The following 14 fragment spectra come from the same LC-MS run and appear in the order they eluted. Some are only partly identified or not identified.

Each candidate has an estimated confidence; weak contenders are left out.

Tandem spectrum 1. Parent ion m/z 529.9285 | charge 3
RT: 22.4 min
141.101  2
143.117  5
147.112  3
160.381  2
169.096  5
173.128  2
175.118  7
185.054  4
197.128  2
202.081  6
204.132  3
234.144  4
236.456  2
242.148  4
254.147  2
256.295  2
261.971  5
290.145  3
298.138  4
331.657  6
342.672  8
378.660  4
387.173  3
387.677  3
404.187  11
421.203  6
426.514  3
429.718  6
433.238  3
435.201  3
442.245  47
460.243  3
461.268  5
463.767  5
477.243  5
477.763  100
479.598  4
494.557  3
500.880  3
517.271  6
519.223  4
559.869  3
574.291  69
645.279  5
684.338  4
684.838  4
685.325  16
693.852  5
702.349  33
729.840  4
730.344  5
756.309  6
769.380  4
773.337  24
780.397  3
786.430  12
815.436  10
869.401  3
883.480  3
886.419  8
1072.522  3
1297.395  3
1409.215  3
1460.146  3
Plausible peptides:
1. SNEK[Carbamidomethyl]EQLQGLNDR	very weak
2. SNE[Carbamidomethyl]KEQLQGLNDR	very weak
3. SNEKE[Carbamidomethyl]QLQGLNDR	very weak
Precursor neutral mass: 1586.764 Da
Assignments under the best match:
141.101  2 = ?
143.117  5 = ?
147.112  3 = ?
160.381  2 = ?
169.096  5 = ?
173.128  2 = ?
175.118  7 = y(1)
185.054  4 = b(2)-NH3
197.128  2 = ?
202.081  6 = b(2)
204.132  3 = ?
234.144  4 = ?
236.456  2 = ?
242.148  4 = internal QL
254.147  2 = ?
256.295  2 = ?
261.971  5 = ?
290.145  3 = y(2)
298.138  4 = ?
331.657  6 = ?
342.672  8 = y(6)-H2O 2+
378.660  4 = b(6)-NH3 2+
387.173  3 = b(6) 2+
387.677  3 = ?
404.187  11 = y(3)
421.203  6 = ?
426.514  3 = ?
429.718  6 = ?
433.238  3 = ?
435.201  3 = b(7)-NH3 2+
442.245  47 = ?
460.243  3 = ?
461.268  5 = ?
463.767  5 = ?
477.243  5 = ?
477.763  100 = ?
479.598  4 = ?
494.557  3 = ?
500.880  3 = ?
517.271  6 = y(4)
519.223  4 = ?
559.869  3 = ?
574.291  69 = y(5)
645.279  5 = b(5)
684.338  4 = y(6)-H2O
684.838  4 = y(11)-H2O 2+
685.325  16 = y(6)-NH3
693.852  5 = y(11) 2+
702.349  33 = y(6)
729.840  4 = ?
730.344  5 = ?
756.309  6 = b(6)-NH3
769.380  4 = ?
773.337  24 = b(6)
780.397  3 = ?
786.430  12 = ?
815.436  10 = y(7)
869.401  3 = b(7)-NH3
883.480  3 = ?
886.419  8 = b(7)
1072.522  3 = y(9)
1297.395  3 = ?
1409.215  3 = ?
1460.146  3 = ?

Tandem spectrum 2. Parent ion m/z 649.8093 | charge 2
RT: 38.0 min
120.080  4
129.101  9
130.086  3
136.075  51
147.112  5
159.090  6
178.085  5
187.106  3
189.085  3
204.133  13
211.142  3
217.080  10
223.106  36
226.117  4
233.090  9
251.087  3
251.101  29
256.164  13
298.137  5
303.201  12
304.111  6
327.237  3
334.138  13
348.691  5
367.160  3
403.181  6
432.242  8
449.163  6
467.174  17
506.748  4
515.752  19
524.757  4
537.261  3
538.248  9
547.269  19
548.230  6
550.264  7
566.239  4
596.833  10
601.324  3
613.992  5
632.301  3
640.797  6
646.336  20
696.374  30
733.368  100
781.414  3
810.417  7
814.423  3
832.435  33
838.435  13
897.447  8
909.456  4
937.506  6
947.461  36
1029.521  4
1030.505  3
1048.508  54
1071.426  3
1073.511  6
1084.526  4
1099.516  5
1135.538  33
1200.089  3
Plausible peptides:
1. YSTDVSVDEVK[Carbamidomethyl]	very weak
2. YSTDVSVDE[Carbamidomethyl]VK	very weak
Precursor neutral mass: 1297.604 Da
Assignments under the best match:
120.080  4 = ?
129.101  9 = ?
130.086  3 = ?
136.075  51 = immonium Y
147.112  5 = ?
159.090  6 = ?
178.085  5 = ?
187.106  3 = y(1)-NH3
189.085  3 = internal ST
204.133  13 = y(1)
211.142  3 = ?
217.080  10 = internal TD
223.106  36 = a(2)
226.117  4 = ?
233.090  9 = b(2)-H2O
251.087  3 = ?
251.101  29 = b(2)
256.164  13 = ?
298.137  5 = ?
303.201  12 = y(2)
304.111  6 = internal STD
327.237  3 = ?
334.138  13 = b(3)-H2O
348.691  5 = ?
367.160  3 = ?
403.181  6 = internal STDV
432.242  8 = y(3)
449.163  6 = b(4)-H2O
467.174  17 = b(4)
506.748  4 = ?
515.752  19 = y(9)-H2O 2+
524.757  4 = y(9) 2+
537.261  3 = ?
538.248  9 = a(5)
547.269  19 = y(4)
548.230  6 = b(5)-H2O
550.264  7 = ?
566.239  4 = b(5)
596.833  10 = ?
601.324  3 = ?
613.992  5 = ?
632.301  3 = ?
640.797  6 = p-H2O 2+
646.336  20 = y(5)
696.374  30 = ?
733.368  100 = y(6)
781.414  3 = ?
810.417  7 = ?
814.423  3 = y(7)-H2O
832.435  33 = y(7)
838.435  13 = ?
897.447  8 = ?
909.456  4 = ?
937.506  6 = ?
947.461  36 = y(8)
1029.521  4 = ?
1030.505  3 = y(9)-H2O
1048.508  54 = y(9)
1071.426  3 = ?
1073.511  6 = ?
1084.526  4 = ?
1099.516  5 = ?
1135.538  33 = y(10)
1200.089  3 = ?

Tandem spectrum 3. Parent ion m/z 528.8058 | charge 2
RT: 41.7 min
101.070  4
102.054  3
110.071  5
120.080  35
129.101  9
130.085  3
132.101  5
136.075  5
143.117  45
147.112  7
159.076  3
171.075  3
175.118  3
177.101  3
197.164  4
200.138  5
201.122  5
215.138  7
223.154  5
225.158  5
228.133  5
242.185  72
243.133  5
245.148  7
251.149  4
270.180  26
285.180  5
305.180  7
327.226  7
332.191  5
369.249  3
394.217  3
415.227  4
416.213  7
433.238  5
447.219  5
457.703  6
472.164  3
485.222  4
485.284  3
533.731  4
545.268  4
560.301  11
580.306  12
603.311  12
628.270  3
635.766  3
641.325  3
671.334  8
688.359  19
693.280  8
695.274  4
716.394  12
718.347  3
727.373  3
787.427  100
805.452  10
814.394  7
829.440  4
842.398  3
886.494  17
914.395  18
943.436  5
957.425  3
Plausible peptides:
1. [Carbamidomethyl]-LVVQIDNAK	strong
Precursor mass error: -0.4 ppm; Precursor neutral mass: 1055.597 Da
Assignments:
101.070  4 = immonium Q
102.054  3 = ?
110.071  5 = ?
120.080  35 = ?
129.101  9 = y(1)-H2O
130.085  3 = y(1)-NH3
132.101  5 = ?
136.075  5 = ?
143.117  45 = a(1)
147.112  7 = y(1)
159.076  3 = ?
171.075  3 = ?
175.118  3 = ?
177.101  3 = ?
197.164  4 = ?
200.138  5 = y(2)-H2O
201.122  5 = y(2)-NH3
215.138  7 = ?
223.154  5 = ?
225.158  5 = ?
228.133  5 = internal VQ
242.185  72 = a(2)
243.133  5 = ?
245.148  7 = ?
251.149  4 = ?
270.180  26 = b(2)
285.180  5 = ?
305.180  7 = ?
327.226  7 = ?
332.191  5 = y(3)
369.249  3 = b(3)
394.217  3 = y(7) 2+
415.227  4 = ?
416.213  7 = ?
433.238  5 = ?
447.219  5 = y(4)
457.703  6 = ?
472.164  3 = ?
485.222  4 = ?
485.284  3 = ?
533.731  4 = ?
545.268  4 = ?
560.301  11 = y(5)
580.306  12 = ?
603.311  12 = ?
628.270  3 = ?
635.766  3 = ?
641.325  3 = ?
671.334  8 = y(6)-NH3
688.359  19 = y(6)
693.280  8 = ?
695.274  4 = ?
716.394  12 = ?
718.347  3 = ?
727.373  3 = ?
787.427  100 = y(7)
805.452  10 = ?
814.394  7 = ?
829.440  4 = ?
842.398  3 = ?
886.494  17 = y(8)
914.395  18 = ?
943.436  5 = ?
957.425  3 = ?

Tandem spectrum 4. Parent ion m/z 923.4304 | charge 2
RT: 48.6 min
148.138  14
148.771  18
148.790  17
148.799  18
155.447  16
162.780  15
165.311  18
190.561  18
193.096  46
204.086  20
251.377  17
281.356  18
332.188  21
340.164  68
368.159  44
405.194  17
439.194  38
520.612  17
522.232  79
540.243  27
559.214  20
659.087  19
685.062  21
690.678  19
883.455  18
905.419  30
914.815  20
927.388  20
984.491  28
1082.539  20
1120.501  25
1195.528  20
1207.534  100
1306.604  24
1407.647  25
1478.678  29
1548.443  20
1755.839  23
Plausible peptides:
1. [Carbamidomethyl]-YFATVSGSASEANVEEK	very weak
Precursor neutral mass: 1844.846 Da
Assignments:
148.138  14 = ?
148.771  18 = ?
148.790  17 = ?
148.799  18 = ?
155.447  16 = ?
162.780  15 = ?
165.311  18 = ?
190.561  18 = ?
193.096  46 = a(1)
204.086  20 = ?
251.377  17 = ?
281.356  18 = ?
332.188  21 = ?
340.164  68 = a(2)
368.159  44 = b(2)
405.194  17 = y(3)
439.194  38 = b(3)
520.612  17 = ?
522.232  79 = b(4)-H2O
540.243  27 = b(4)
559.214  20 = ?
659.087  19 = ?
685.062  21 = ?
690.678  19 = ?
883.455  18 = ?
905.419  30 = y(8)
914.815  20 = ?
927.388  20 = ?
984.491  28 = ?
1082.539  20 = ?
1120.501  25 = y(11)
1195.528  20 = ?
1207.534  100 = y(12)
1306.604  24 = y(13)
1407.647  25 = y(14)
1478.678  29 = y(15)
1548.443  20 = ?
1755.839  23 = ?

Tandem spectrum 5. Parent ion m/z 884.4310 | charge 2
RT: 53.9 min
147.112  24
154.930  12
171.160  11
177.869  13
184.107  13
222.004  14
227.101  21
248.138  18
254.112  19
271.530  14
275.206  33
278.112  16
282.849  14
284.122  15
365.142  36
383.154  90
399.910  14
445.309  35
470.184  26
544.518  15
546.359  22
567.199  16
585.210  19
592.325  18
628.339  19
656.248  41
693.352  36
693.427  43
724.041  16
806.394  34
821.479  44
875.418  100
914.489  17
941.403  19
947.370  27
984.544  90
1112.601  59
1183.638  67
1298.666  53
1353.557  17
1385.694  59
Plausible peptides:
1. [Formyl]-AGPESDAQYQFTGIKK	strong
Precursor mass error: -0.0 ppm; Protein's organism: Homo sapiens; Precursor neutral mass: 1766.847 Da
Assignments:
147.112  24 = y(1)
154.930  12 = ?
171.160  11 = ?
177.869  13 = ?
184.107  13 = ?
222.004  14 = ?
227.101  21 = internal PE
248.138  18 = ?
254.112  19 = b(3)
271.530  14 = ?
275.206  33 = y(2)
278.112  16 = ?
282.849  14 = ?
284.122  15 = internal GPE
365.142  36 = b(4)-H2O
383.154  90 = b(4)
399.910  14 = ?
445.309  35 = y(4)
470.184  26 = b(5)
544.518  15 = ?
546.359  22 = y(5)
567.199  16 = b(6)-H2O
585.210  19 = b(6)
592.325  18 = y(10) 2+
628.339  19 = ?
656.248  41 = b(7)
693.352  36 = y(12) 2+
693.427  43 = y(6)
724.041  16 = ?
806.394  34 = y(14) 2+
821.479  44 = y(7)
875.418  100 = p-H2O 2+
914.489  17 = ?
941.403  19 = ?
947.370  27 = b(9)
984.544  90 = y(8)
1112.601  59 = y(9)
1183.638  67 = y(10)
1298.666  53 = y(11)
1353.557  17 = ?
1385.694  59 = y(12)

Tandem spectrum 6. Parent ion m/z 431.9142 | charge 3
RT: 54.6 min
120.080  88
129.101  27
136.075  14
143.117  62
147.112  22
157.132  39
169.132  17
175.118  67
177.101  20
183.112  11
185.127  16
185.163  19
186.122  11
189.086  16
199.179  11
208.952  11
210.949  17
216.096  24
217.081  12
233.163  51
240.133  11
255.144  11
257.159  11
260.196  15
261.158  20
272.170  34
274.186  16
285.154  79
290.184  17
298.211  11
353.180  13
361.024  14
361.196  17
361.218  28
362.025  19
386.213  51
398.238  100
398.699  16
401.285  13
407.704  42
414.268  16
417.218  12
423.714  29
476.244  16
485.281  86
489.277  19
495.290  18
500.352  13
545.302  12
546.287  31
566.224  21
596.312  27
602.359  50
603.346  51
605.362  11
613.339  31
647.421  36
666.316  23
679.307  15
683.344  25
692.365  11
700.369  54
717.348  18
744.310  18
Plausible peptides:
1. [Carbamidomethyl]-LNIPVSQVNPR	moderate
Precursor neutral mass: 1292.721 Da
Assignments:
120.080  88 = ?
129.101  27 = ?
136.075  14 = ?
143.117  62 = a(1)
147.112  22 = ?
157.132  39 = ?
169.132  17 = ?
175.118  67 = y(1)
177.101  20 = ?
183.112  11 = ?
185.127  16 = ?
185.163  19 = ?
186.122  11 = ?
189.086  16 = ?
199.179  11 = ?
208.952  11 = ?
210.949  17 = ?
216.096  24 = ?
217.081  12 = ?
233.163  51 = ?
240.133  11 = ?
255.144  11 = y(2)-NH3
257.159  11 = a(2)
260.196  15 = ?
261.158  20 = ?
272.170  34 = y(2)
274.186  16 = ?
285.154  79 = b(2)
290.184  17 = ?
298.211  11 = ?
353.180  13 = ?
361.024  14 = ?
361.196  17 = ?
361.218  28 = ?
362.025  19 = ?
386.213  51 = y(3)
398.238  100 = b(3)
398.699  16 = ?
401.285  13 = ?
407.704  42 = ?
414.268  16 = ?
417.218  12 = ?
423.714  29 = ?
476.244  16 = ?
485.281  86 = y(4)
489.277  19 = ?
495.290  18 = b(4)
500.352  13 = ?
545.302  12 = ?
546.287  31 = ?
566.224  21 = ?
596.312  27 = y(5)-NH3
602.359  50 = ?
603.346  51 = ?
605.362  11 = ?
613.339  31 = y(5)
647.421  36 = ?
666.316  23 = ?
679.307  15 = ?
683.344  25 = y(6)-NH3
692.365  11 = ?
700.369  54 = y(6)
717.348  18 = ?
744.310  18 = ?

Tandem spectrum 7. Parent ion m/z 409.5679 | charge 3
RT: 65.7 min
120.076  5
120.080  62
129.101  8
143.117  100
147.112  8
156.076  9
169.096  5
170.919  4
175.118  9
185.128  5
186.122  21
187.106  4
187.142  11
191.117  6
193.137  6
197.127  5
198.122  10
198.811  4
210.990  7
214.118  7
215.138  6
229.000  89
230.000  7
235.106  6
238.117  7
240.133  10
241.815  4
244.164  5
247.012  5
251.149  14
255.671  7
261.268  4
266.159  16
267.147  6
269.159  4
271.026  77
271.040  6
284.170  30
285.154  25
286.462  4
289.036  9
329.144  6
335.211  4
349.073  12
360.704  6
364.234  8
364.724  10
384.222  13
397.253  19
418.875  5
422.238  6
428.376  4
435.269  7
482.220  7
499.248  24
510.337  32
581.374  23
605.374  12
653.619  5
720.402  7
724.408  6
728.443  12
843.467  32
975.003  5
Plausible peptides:
1. [Carbamidomethyl]-LNVDFALIHK	moderate
Precursor neutral mass: 1225.682 Da
Assignments:
120.076  5 = ?
120.080  62 = immonium F
129.101  8 = y(1)-H2O
143.117  100 = a(1)
147.112  8 = y(1)
156.076  9 = ?
169.096  5 = ?
170.919  4 = ?
175.118  9 = ?
185.128  5 = internal AL
186.122  21 = internal NV-CO
187.106  4 = ?
187.142  11 = ?
191.117  6 = ?
193.137  6 = ?
197.127  5 = ?
198.122  10 = ?
198.811  4 = ?
210.990  7 = ?
214.118  7 = internal NV
215.138  6 = ?
229.000  89 = ?
230.000  7 = ?
235.106  6 = ?
238.117  7 = ?
240.133  10 = ?
241.815  4 = ?
244.164  5 = ?
247.012  5 = ?
251.149  14 = internal IH
255.671  7 = y(4) 2+
261.268  4 = ?
266.159  16 = y(2)-H2O
267.147  6 = b(2)-H2O
269.159  4 = ?
271.026  77 = ?
271.040  6 = ?
284.170  30 = y(2)
285.154  25 = b(2)
286.462  4 = ?
289.036  9 = ?
329.144  6 = internal NVD
335.211  4 = ?
349.073  12 = ?
360.704  6 = ?
364.234  8 = internal LIH
364.724  10 = y(6) 2+
384.222  13 = b(3)
397.253  19 = y(3)
418.875  5 = ?
422.238  6 = y(7) 2+
428.376  4 = ?
435.269  7 = internal ALIH
482.220  7 = b(4)-NH3
499.248  24 = b(4)
510.337  32 = y(4)
581.374  23 = y(5)
605.374  12 = ?
653.619  5 = ?
720.402  7 = ?
724.408  6 = ?
728.443  12 = y(6)
843.467  32 = y(7)
975.003  5 = ?

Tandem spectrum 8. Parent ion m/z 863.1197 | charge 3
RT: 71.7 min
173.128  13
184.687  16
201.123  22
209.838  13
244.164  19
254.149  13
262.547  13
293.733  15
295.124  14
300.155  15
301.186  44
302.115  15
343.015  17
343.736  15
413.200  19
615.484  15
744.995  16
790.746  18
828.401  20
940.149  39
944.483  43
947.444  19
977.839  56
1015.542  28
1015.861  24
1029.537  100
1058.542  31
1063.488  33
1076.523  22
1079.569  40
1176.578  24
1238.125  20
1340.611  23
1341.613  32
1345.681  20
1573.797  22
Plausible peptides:
1. ISTEVGITNVDLSTVDK[Carbamidomethyl]DQSIAPK	very weak
2. ISTEVGITNVDLSTVDKD[Carbamidomethyl]QSIAPK	very weak
3. ISTEVGITNVDLSTVD[Carbamidomethyl]KDQSIAPK	very weak
4. ISTEVGITNVDLSTVDKDQSIAPK[Carbamidomethyl]	very weak
Precursor neutral mass: 2586.337 Da
Assignments under the best match:
173.128  13 = a(2)
184.687  16 = ?
201.123  22 = b(2)
209.838  13 = ?
244.164  19 = y(2)
254.149  13 = ?
262.547  13 = ?
293.733  15 = ?
295.124  14 = ?
300.155  15 = ?
301.186  44 = ?
302.115  15 = ?
343.015  17 = ?
343.736  15 = ?
413.200  19 = b(4)-H2O
615.484  15 = ?
744.995  16 = ?
790.746  18 = ?
828.401  20 = ?
940.149  39 = ?
944.483  43 = y(17) 2+
947.444  19 = ?
977.839  56 = ?
1015.542  28 = ?
1015.861  24 = ?
1029.537  100 = y(19) 2+
1058.542  31 = y(9)
1063.488  33 = ?
1076.523  22 = ?
1079.569  40 = ?
1176.578  24 = ?
1238.125  20 = ?
1340.611  23 = ?
1341.613  32 = ?
1345.681  20 = y(12)
1573.797  22 = y(14)

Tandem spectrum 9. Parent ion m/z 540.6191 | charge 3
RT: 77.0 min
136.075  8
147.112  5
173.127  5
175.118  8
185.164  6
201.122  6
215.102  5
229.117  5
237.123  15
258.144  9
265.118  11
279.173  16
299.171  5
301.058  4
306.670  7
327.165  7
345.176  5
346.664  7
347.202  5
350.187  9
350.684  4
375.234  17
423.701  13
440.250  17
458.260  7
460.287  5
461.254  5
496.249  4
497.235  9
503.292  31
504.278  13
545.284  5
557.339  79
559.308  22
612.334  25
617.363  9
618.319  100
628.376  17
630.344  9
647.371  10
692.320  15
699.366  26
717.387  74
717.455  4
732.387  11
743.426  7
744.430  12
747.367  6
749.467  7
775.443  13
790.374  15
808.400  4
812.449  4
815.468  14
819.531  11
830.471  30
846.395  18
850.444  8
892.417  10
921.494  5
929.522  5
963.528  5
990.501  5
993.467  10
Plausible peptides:
1. [Carbamidomethyl]-VTSLTAC[Carbamidomethyl]LVDQSLR	moderate
Precursor neutral mass: 1618.835 Da
Assignments:
136.075  8 = ?
147.112  5 = ?
173.127  5 = internal SL-CO
175.118  8 = y(1)
185.164  6 = ?
201.122  6 = internal SL
215.102  5 = internal VD
229.117  5 = ?
237.123  15 = ?
258.144  9 = b(2)
265.118  11 = ?
279.173  16 = ?
299.171  5 = ?
301.058  4 = ?
306.670  7 = ?
327.165  7 = b(3)-H2O
345.176  5 = b(3)
346.664  7 = ?
347.202  5 = ?
350.187  9 = ?
350.684  4 = y(6)-NH3 2+
375.234  17 = y(3)
423.701  13 = ?
440.250  17 = b(4)-H2O
458.260  7 = b(4)
460.287  5 = ?
461.254  5 = ?
496.249  4 = ?
497.235  9 = ?
503.292  31 = y(4)
504.278  13 = ?
545.284  5 = ?
557.339  79 = ?
559.308  22 = b(5)
612.334  25 = b(6)-H2O
617.363  9 = ?
618.319  100 = y(5)
628.376  17 = ?
630.344  9 = b(6)
647.371  10 = ?
692.320  15 = ?
699.366  26 = ?
717.387  74 = y(6)
717.455  4 = ?
732.387  11 = ?
743.426  7 = ?
744.430  12 = ?
747.367  6 = ?
749.467  7 = ?
775.443  13 = ?
790.374  15 = b(7)
808.400  4 = ?
812.449  4 = ?
815.468  14 = ?
819.531  11 = ?
830.471  30 = y(7)
846.395  18 = ?
850.444  8 = ?
892.417  10 = ?
921.494  5 = ?
929.522  5 = ?
963.528  5 = ?
990.501  5 = y(8)
993.467  10 = ?

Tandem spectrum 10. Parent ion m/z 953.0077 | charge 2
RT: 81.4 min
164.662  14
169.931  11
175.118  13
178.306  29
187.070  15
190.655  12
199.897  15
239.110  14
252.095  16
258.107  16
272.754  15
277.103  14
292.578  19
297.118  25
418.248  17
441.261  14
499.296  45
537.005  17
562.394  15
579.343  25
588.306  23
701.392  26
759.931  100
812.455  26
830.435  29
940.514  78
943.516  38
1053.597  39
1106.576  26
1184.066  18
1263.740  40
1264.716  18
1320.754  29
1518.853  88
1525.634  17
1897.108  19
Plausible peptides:
1. EAGEPTGPILGAEALPGGLR	strong
Precursor mass error: +0.3 ppm; Protein's organism: Homo sapiens; Precursor neutral mass: 1904.001 Da
Assignments:
164.662  14 = ?
169.931  11 = ?
175.118  13 = y(1)
178.306  29 = ?
187.070  15 = internal GE
190.655  12 = ?
199.897  15 = ?
239.110  14 = ?
252.095  16 = ?
258.107  16 = b(3)
272.754  15 = ?
277.103  14 = ?
292.578  19 = ?
297.118  25 = ?
418.248  17 = ?
441.261  14 = ?
499.296  45 = y(5)
537.005  17 = ?
562.394  15 = ?
579.343  25 = internal PTGPIL
588.306  23 = ?
701.392  26 = ?
759.931  100 = y(16) 2+
812.455  26 = y(8)
830.435  29 = ?
940.514  78 = y(10)
943.516  38 = ?
1053.597  39 = y(11)
1106.576  26 = ?
1184.066  18 = ?
1263.740  40 = y(13)
1264.716  18 = ?
1320.754  29 = y(14)
1518.853  88 = y(16)
1525.634  17 = ?
1897.108  19 = ?

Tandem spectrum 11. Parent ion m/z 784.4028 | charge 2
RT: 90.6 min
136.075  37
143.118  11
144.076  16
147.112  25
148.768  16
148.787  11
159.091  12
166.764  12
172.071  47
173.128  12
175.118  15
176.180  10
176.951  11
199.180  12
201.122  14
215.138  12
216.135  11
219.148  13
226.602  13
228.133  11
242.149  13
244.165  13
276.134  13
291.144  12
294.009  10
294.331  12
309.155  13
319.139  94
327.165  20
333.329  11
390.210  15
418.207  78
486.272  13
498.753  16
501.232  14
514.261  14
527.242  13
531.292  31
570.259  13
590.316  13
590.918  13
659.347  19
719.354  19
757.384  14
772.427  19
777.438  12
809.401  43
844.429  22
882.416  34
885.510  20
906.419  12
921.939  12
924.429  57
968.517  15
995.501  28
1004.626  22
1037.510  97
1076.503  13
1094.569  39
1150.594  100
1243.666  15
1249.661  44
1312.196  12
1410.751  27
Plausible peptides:
1. [Carbamidomethyl]-GGFVLLDGETFEVK	moderate
Precursor neutral mass: 1566.791 Da
Assignments:
136.075  37 = ?
143.118  11 = ?
144.076  16 = a(2)
147.112  25 = y(1)
148.768  16 = ?
148.787  11 = ?
159.091  12 = ?
166.764  12 = ?
172.071  47 = b(2)
173.128  12 = ?
175.118  15 = ?
176.180  10 = ?
176.951  11 = ?
199.180  12 = ?
201.122  14 = ?
215.138  12 = ?
216.135  11 = ?
219.148  13 = ?
226.602  13 = ?
228.133  11 = ?
242.149  13 = ?
244.165  13 = ?
276.134  13 = ?
291.144  12 = a(3)
294.009  10 = ?
294.331  12 = ?
309.155  13 = ?
319.139  94 = b(3)
327.165  20 = ?
333.329  11 = ?
390.210  15 = a(4)
418.207  78 = b(4)
486.272  13 = ?
498.753  16 = ?
501.232  14 = ?
514.261  14 = ?
527.242  13 = ?
531.292  31 = b(5)
570.259  13 = ?
590.316  13 = ?
590.918  13 = ?
659.347  19 = ?
719.354  19 = ?
757.384  14 = ?
772.427  19 = ?
777.438  12 = ?
809.401  43 = y(7)
844.429  22 = ?
882.416  34 = ?
885.510  20 = ?
906.419  12 = y(8)-H2O
921.939  12 = ?
924.429  57 = y(8)
968.517  15 = ?
995.501  28 = ?
1004.626  22 = ?
1037.510  97 = y(9)
1076.503  13 = ?
1094.569  39 = ?
1150.594  100 = y(10)
1243.666  15 = ?
1249.661  44 = y(11)
1312.196  12 = ?
1410.751  27 = ?

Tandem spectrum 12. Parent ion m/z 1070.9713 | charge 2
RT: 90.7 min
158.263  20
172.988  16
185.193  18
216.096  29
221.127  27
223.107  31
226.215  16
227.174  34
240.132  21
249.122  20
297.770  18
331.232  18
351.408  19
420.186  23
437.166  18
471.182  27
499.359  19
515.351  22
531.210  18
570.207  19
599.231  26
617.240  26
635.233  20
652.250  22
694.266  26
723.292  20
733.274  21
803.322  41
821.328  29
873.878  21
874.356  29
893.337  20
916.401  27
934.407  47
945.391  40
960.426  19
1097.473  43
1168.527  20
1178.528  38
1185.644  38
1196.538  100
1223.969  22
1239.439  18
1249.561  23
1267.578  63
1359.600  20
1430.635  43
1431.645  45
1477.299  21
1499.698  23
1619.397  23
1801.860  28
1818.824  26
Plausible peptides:
1. EKDEDGFLYVAYSGENTFG	strong
Precursor mass error: +0.4 ppm; Protein's organism: Homo sapiens; Precursor neutral mass: 2139.928 Da
Assignments:
158.263  20 = ?
172.988  16 = ?
185.193  18 = ?
216.096  29 = internal NT
221.127  27 = internal TF-CO
223.107  31 = y(2)
226.215  16 = ?
227.174  34 = ?
240.132  21 = b(2)-H2O
249.122  20 = internal TF
297.770  18 = ?
331.232  18 = ?
351.408  19 = ?
420.186  23 = y(4)-H2O
437.166  18 = internal YSGE
471.182  27 = ?
499.359  19 = ?
515.351  22 = ?
531.210  18 = ?
570.207  19 = ?
599.231  26 = b(5)-H2O
617.240  26 = b(5)
635.233  20 = ?
652.250  22 = ?
694.266  26 = y(7)-NH3
723.292  20 = ?
733.274  21 = ?
803.322  41 = b(7)-H2O
821.328  29 = b(7)
873.878  21 = ?
874.356  29 = y(8)
893.337  20 = ?
916.401  27 = b(8)-H2O
934.407  47 = b(8)
945.391  40 = y(9)
960.426  19 = ?
1097.473  43 = b(9)
1168.527  20 = ?
1178.528  38 = b(10)-H2O
1185.644  38 = ?
1196.538  100 = b(10)
1223.969  22 = ?
1239.439  18 = ?
1249.561  23 = b(11)-H2O
1267.578  63 = b(11)
1359.600  20 = ?
1430.635  43 = b(12)
1431.645  45 = b(12) 13C
1477.299  21 = ?
1499.698  23 = ?
1619.397  23 = ?
1801.860  28 = ?
1818.824  26 = ?

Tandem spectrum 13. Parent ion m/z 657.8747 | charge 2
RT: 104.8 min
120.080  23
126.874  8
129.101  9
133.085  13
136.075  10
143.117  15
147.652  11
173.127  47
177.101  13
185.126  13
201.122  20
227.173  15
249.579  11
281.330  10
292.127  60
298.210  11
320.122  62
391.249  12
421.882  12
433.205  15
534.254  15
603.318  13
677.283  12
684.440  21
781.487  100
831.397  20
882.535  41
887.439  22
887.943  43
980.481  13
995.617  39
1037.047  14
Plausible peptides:
1. [Carbamidomethyl]-DFLTPPLLSVR	very weak
2. D[Carbamidomethyl]FLTPPLLSVR	very weak
Precursor neutral mass: 1313.735 Da
Assignments under the best match:
120.080  23 = immonium F
126.874  8 = ?
129.101  9 = ?
133.085  13 = ?
136.075  10 = ?
143.117  15 = ?
147.652  11 = ?
173.127  47 = internal LS-CO
177.101  13 = ?
185.126  13 = ?
201.122  20 = internal LS
227.173  15 = internal LL
249.579  11 = ?
281.330  10 = ?
292.127  60 = a(2)
298.210  11 = ?
320.122  62 = b(2)
391.249  12 = y(7) 2+
421.882  12 = ?
433.205  15 = b(3)
534.254  15 = b(4)
603.318  13 = ?
677.283  12 = ?
684.440  21 = y(6)
781.487  100 = y(7)
831.397  20 = ?
882.535  41 = y(8)
887.439  22 = ?
887.943  43 = ?
980.481  13 = ?
995.617  39 = y(9)
1037.047  14 = ?

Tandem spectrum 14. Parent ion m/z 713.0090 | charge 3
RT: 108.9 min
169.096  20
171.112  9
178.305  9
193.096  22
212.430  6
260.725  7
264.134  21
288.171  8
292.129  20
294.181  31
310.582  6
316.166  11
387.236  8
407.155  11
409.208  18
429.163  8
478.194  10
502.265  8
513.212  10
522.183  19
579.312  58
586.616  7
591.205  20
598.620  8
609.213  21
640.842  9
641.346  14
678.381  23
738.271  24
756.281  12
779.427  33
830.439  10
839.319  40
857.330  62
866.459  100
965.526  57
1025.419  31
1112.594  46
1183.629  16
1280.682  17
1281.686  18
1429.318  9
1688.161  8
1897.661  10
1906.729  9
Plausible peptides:
1. [Carbamidomethyl]-YADDSFTPAFVSTVGIDFK	moderate
Precursor neutral mass: 2136.005 Da
Assignments:
169.096  20 = internal PA
171.112  9 = internal GI
178.305  9 = ?
193.096  22 = a(1)
212.430  6 = ?
260.725  7 = ?
264.134  21 = a(2)
288.171  8 = ?
292.129  20 = b(2)
294.181  31 = y(2)
310.582  6 = ?
316.166  11 = internal PAF
387.236  8 = ?
407.155  11 = b(3)
409.208  18 = y(3)
429.163  8 = ?
478.194  10 = ?
502.265  8 = internal PAFVS
513.212  10 = ?
522.183  19 = b(4)
579.312  58 = y(5)
586.616  7 = ?
591.205  20 = b(5)-H2O
598.620  8 = ?
609.213  21 = b(5)
640.842  9 = y(12) 2+
641.346  14 = y(12) 2+ 13C
678.381  23 = y(6)
738.271  24 = b(6)-H2O
756.281  12 = b(6)
779.427  33 = y(7)
830.439  10 = ?
839.319  40 = b(7)-H2O
857.330  62 = b(7)
866.459  100 = y(8)
965.526  57 = y(9)
1025.419  31 = b(9)
1112.594  46 = y(10)
1183.629  16 = y(11)
1280.682  17 = y(12)
1281.686  18 = y(12) 13C
1429.318  9 = ?
1688.161  8 = ?
1897.661  10 = ?
1906.729  9 = ?

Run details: The biological material was derived from Homo sapiens. Proteolysis: trypsin. Instrument: Orbitrap Fusion Lumos (fragmentation by HCD).